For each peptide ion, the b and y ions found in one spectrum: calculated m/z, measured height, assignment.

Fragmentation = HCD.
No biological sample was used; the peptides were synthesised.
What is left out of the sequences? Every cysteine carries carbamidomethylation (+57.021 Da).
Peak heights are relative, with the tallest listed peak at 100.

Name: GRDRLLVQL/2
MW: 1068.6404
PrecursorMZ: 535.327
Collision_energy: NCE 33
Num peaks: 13
132.102 23 y1
214.130 15 b2
243.133 85 b4(2+)
260.160 38 y2
299.675 8 b5(2+)
329.157 46 b3
356.217 31 b6(2+)
405.751 54 b7(2+)
469.780 100 b8(2+)
485.258 8 b4
741.498 46 y6
810.494 15 b7
856.525 38 y7

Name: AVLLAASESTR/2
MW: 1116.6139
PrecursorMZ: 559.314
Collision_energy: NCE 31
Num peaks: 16
171.113 38 b2
175.119 6 y1
276.167 2 y2
284.197 56 b3
363.199 7 y3
397.281 9 b4
417.719 2 y8(2+)
468.318 5 b5
474.261 2 y9(2+)
492.241 6 y4
539.355 1 b6
579.273 27 y5
650.310 54 y6
721.348 100 y7
834.432 45 y8
947.516 22 y9

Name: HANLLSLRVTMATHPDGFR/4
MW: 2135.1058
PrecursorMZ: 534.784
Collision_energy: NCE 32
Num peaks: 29
175.119 12 y1
209.103 32 b2
296.148 39 y5(2+)
323.146 6 b3
364.677 10 y6(2+)
379.209 43 y3
415.201 1 y7(2+)
436.230 7 b4
494.236 21 y4
515.949 2 b14(3+)
529.940 5 y14(3+)
549.314 5 b5
553.327 7 b10(2+)
591.289 100 y5
605.649 2 b17(3+)
616.298 2 y11(2+)
618.848 9 b11(2+)
643.344 7 y17(3+)
654.366 18 b12(2+)
667.023 11 y18(3+)
704.890 15 b13(2+)
728.347 5 y6
750.891 1 y13(2+)
794.407 8 y14(2+)
850.949 9 y15(2+)
900.432 2 y8
907.491 6 y16(2+)
907.970 2 b17(2+)
1408.773 4 b13

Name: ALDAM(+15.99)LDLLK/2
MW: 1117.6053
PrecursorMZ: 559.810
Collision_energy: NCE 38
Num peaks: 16
147.113 48 y1
185.128 100 b2
260.197 39 y2
300.155 55 b3
371.193 5 b4
373.281 50 y3
374.717 3 y6(2+)
410.236 3 y7(2+)
488.308 41 y4
518.228 3 b5
601.392 41 y5
746.339 2 b7
748.427 21 y6
819.464 28 y7
934.491 54 y8
1047.575 2 y9

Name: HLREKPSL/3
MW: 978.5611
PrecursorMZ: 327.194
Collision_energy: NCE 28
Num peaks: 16
110.071 100 Imm-H
132.102 43 y1
204.129 5 b3(2+)
219.134 14 y2
251.150 14 b2
268.651 7 b4(2+)
316.187 7 y3
332.698 82 b5(2+)
365.216 11 y6(2+)
381.224 21 b6(2+)
407.251 3 b3
421.758 25 y7(2+)
424.741 45 b7(2+)
536.294 11 b4
664.389 48 b5
729.425 9 y6

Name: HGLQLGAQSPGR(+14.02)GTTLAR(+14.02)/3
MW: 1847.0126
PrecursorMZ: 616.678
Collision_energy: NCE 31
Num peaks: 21
189.135 8 y1
195.088 30 b2
308.172 13 b3
436.230 10 b4
478.785 3 y9(2+)
522.301 4 y10(2+)
549.314 8 b5
586.331 4 y11(2+)
606.336 2 b6
621.849 5 y12(2+)
632.373 4 y6
650.360 45 y13(2+)
677.373 2 b7
706.902 34 y14(2+)
738.389 1 b15(2+)
770.931 48 y15(2+)
794.931 3 b16(2+)
805.432 3 b8
827.473 49 y16(2+)
830.450 5 b17(2+)
855.984 100 y17(2+)

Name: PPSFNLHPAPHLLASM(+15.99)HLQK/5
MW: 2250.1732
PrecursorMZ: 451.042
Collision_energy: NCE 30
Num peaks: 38
147.113 60 y1
195.113 5 b2
263.161 7 y4(2+)
275.171 35 y2
380.195 23 y6(2+)
388.255 45 y3
397.203 62 b7(2+)
399.205 26 b11(3+)
415.713 51 y7(2+)
429.213 7 b4
430.904 22 y11(3+)
436.900 27 b12(3+)
445.730 7 b8(2+)
472.255 39 y8(2+)
474.594 6 b13(3+)
481.248 100 b9(2+)
486.934 30 y13(3+)
498.273 9 b14(3+)
525.314 39 y4
528.797 7 y9(2+)
529.775 18 b10(2+)
543.256 46 b5
570.315 8 y15(3+)
597.327 19 y10(2+)
598.304 100 b11(2+)
645.853 51 y11(2+)
656.340 97 b6
657.352 40 y17(3+)
672.350 9 y5
681.372 19 y12(2+)
686.363 17 y18(3+)
729.898 38 y13(2+)
759.382 46 y6
793.399 43 b7
830.419 71 y7
943.503 40 y8
961.489 41 b9
1056.587 10 y9

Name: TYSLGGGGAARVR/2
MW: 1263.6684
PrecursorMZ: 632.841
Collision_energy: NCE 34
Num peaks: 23
175.119 64 y1
265.118 100 b2
274.187 13 y2
315.196 2 y6(2+)
343.706 5 y7(2+)
352.150 75 b3
372.217 9 y8(2+)
400.728 20 y9(2+)
430.288 3 y3
457.270 34 y10(2+)
465.234 2 b4
500.786 99 y11(2+)
522.256 2 b5
572.363 3 y5
582.318 45 y12(2+)
629.384 7 y6
686.406 10 y7
743.427 20 y8
800.449 70 y9
913.533 16 y10
991.496 10 b11
1000.565 32 y11
1090.564 9 b12

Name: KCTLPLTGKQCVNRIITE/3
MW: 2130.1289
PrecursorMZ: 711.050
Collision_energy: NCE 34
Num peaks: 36
148.060 44 y1
249.108 73 y2
289.133 37 b2
300.662 10 b5(2+)
357.204 2 b6(2+)
362.192 7 y3
390.181 12 b3
475.276 17 y4
503.265 54 b4
564.316 10 b10(2+)
600.317 7 b5
630.840 10 y10(2+)
631.377 15 y5
659.351 10 y11(2+)
693.865 2 b12(2+)
709.875 20 y12(2+)
713.401 17 b6
745.420 39 y6
766.417 7 y13(2+)
814.449 12 b7
814.943 100 y14(2+)
828.937 7 b14(2+)
844.489 32 y7
871.471 32 b8
885.479 15 b15(2+)
922.009 12 y16(2+)
942.021 10 b16(2+)
992.545 2 b17(2+)
999.566 10 b9
1002.024 15 y17(2+)
1004.519 61 y8
1132.578 46 y9
1260.673 7 y10
1317.694 12 y11
1418.742 10 y12
1628.879 2 y14

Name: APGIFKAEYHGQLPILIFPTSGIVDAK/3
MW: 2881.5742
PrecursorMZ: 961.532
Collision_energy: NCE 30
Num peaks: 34
147.113 5 y1
169.097 12 b2
218.150 15 y2
226.119 16 b3
333.177 9 y3
339.203 16 b4
432.245 13 y4
444.245 3 y9(2+)
486.271 7 b5
517.779 2 y10(2+)
557.788 9 b10(2+)
586.298 12 b11(2+)
602.351 8 y6
614.366 2 b6
650.328 61 b12(2+)
689.383 12 y7
706.870 55 b13(2+)
755.396 16 b14(2+)
790.430 6 y8
811.938 34 b15(2+)
868.480 31 b16(2+)
887.483 100 y9
925.022 15 b17(2+)
977.509 6 b9
998.556 3 b18(2+)
1034.552 58 y10
1114.568 9 b10
1147.636 28 y11
1171.589 3 b11
1260.720 17 y12
1299.648 6 b12
1373.804 3 y13
1412.732 15 b13
1470.857 30 y14

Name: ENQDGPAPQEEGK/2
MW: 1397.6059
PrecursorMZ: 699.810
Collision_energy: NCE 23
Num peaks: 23
147.113 2 y1
204.134 14 y2
244.093 8 b2
333.177 9 y3
372.151 6 b3
428.214 1 y8(2+)
456.725 2 y9(2+)
462.219 12 y4
487.178 11 b4
544.200 6 b5
578.267 19 y11(2+)
590.278 2 y5
635.289 4 y12(2+)
687.331 100 y6
712.290 15 b7
758.368 3 y7
855.421 27 y8
912.442 33 y9
937.401 2 b9
1027.469 19 y10
1066.444 2 b10
1155.528 4 y11
1195.486 3 b11

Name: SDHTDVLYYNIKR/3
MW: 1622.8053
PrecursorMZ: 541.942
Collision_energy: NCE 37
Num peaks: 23
175.119 45 y1
203.066 1 b2
208.653 1 y3(2+)
265.674 5 y4(2+)
278.604 2 b5(2+)
303.214 20 y2
328.138 2 b6(2+)
340.125 18 b3
347.206 11 y5(2+)
416.298 26 y3
428.737 8 y6(2+)
441.173 18 b4
485.279 2 y7(2+)
530.341 81 y4
556.200 70 b5
655.268 78 b6
693.404 100 y5
768.352 33 b7
856.468 59 y6
931.416 7 b8
969.552 11 y7
1068.620 1 y8
1183.647 2 y9